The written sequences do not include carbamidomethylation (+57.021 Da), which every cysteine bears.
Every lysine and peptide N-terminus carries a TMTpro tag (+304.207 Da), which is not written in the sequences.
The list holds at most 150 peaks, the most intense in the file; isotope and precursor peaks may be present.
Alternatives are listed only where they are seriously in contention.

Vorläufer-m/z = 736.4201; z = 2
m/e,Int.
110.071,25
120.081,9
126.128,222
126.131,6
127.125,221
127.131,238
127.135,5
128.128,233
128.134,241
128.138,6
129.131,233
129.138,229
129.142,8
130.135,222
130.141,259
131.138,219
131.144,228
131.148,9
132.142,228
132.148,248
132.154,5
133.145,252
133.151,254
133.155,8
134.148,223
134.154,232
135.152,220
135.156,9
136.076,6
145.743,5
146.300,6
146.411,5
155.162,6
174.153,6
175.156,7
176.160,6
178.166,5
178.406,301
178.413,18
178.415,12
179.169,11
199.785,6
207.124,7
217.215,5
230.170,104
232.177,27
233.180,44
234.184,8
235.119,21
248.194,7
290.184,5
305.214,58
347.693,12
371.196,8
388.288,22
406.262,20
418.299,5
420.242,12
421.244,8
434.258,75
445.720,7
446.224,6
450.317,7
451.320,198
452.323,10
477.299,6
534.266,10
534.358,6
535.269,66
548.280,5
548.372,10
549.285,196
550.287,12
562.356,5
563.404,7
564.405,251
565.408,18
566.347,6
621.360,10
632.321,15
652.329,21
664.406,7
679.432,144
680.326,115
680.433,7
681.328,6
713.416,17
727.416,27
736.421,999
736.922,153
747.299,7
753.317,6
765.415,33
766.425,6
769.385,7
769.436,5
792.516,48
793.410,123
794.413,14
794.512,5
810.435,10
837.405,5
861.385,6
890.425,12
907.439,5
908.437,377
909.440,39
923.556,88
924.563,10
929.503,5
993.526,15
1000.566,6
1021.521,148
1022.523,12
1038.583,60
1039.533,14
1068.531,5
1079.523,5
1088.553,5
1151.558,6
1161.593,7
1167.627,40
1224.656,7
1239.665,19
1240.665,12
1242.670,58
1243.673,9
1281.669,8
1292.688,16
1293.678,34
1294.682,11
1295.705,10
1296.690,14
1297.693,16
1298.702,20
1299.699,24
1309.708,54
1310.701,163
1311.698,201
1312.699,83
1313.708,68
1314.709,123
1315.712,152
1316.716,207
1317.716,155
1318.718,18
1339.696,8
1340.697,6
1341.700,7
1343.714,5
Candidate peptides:
* EDMIDIK	0.99
Mods: only the fixed ones
Calculated mass: 1470.8249 Da
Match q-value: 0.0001
Protein match: Ras-related protein Rab-6A (RAB6A, P20340)
Location: 186-192
Protein's organism: Homo sapiens
Neutral mass: 1470.826 Da
Order taken from the database: none
Matched peaks:
reporter 126.128
reporter 126.131
reporter 127.125
reporter 127.131
reporter 127.135
reporter 128.128
reporter 128.134
reporter 128.138
reporter 129.131
reporter 129.138
reporter 129.142
reporter 130.135
reporter 130.141
reporter 131.138
reporter 131.144
reporter 131.148
reporter 132.142
reporter 132.148
reporter 132.154
reporter 133.145
reporter 133.151
reporter 133.155
reporter 134.148
reporter 134.154
reporter 135.152
reporter 135.156
tag ion 305.214
a1+ 406.262
b1+ 434.258
y1+ 451.320
y1+ 13C 452.323
b2+ 549.285
b2+ 13C 550.287
y2+ 564.405
y2+ 13C 565.408
a3+ 652.329
y3+ 679.432
b3+ 680.326
y3+ 13C 680.433
b3+ 13C 681.328
prec-H2O++ 727.416
prec++ 736.421
prec++ 13C 736.922
a4+ 765.415
a4+ 13C 766.425
y4+ 792.516
b4+ 793.410
b4+ 13C 794.413
b5-H2O+ 890.425
b5+ 908.437
b5+ 13C 909.440
y5+ 923.556
y5+ 13C 924.563
a6+ 993.526
b6+ 1021.521
b6+ 13C 1022.523
y6+ 1038.583

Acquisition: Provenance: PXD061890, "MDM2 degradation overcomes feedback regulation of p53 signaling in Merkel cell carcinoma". The material is from Homo sapiens. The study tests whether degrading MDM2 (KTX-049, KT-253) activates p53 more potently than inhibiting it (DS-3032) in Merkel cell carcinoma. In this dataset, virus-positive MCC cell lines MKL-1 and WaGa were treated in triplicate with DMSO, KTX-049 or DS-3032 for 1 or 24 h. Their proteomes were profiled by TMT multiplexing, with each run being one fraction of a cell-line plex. Proteolysis was carried out with trypsin. Acquired on Orbitrap Fusion Lumos with HCD.